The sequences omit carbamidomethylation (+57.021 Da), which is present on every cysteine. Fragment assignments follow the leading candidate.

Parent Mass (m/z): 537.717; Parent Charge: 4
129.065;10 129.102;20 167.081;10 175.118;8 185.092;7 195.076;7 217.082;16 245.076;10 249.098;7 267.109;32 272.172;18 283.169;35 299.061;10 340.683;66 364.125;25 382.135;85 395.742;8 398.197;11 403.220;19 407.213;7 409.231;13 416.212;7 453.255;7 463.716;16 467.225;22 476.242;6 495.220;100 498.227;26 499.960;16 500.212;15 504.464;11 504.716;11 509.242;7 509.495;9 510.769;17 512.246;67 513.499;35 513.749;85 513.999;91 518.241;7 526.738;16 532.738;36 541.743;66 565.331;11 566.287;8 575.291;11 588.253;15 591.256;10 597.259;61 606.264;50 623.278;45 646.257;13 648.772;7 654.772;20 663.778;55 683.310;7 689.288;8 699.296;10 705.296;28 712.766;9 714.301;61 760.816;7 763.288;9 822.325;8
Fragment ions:
mz,ion
175.118,y1
217.082,int. TD
245.076,int. ED
249.098,b2-H2O
267.109,b2
272.172,y2
283.169,y4++
340.683,y5++
364.125,b3-H2O
382.135,b3
398.197,y6++
409.231,y3
463.716,y7++
467.225,a4
495.220,b4
498.227,y8-H3PO4++
541.743,y9-H3PO4++
565.331,y4
623.278,b5
663.778,y11-H3PO4++
712.766,y11++
714.301,y12-H3PO4++
763.288,y12++
822.325,b7-NH3
Candidate: HEDLQTDESS[Phospho]MDDRHPR - high, 85%; HEDLQTDES[Phospho]SMDDRHPR - very low, 10%
The fragments leave the site open.
Modified residues: phosphorylation on S10
Calculated monoisotopic mass: 2146.8375 Da
Share of listed intensity explained: 49%
Bond coverage: 12 of 16
Species: Homo sapiens
Observed mass: 2146.839 Da

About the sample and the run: The sample material stems from Homo sapiens. These spectra were measured on Orbitrap Fusion.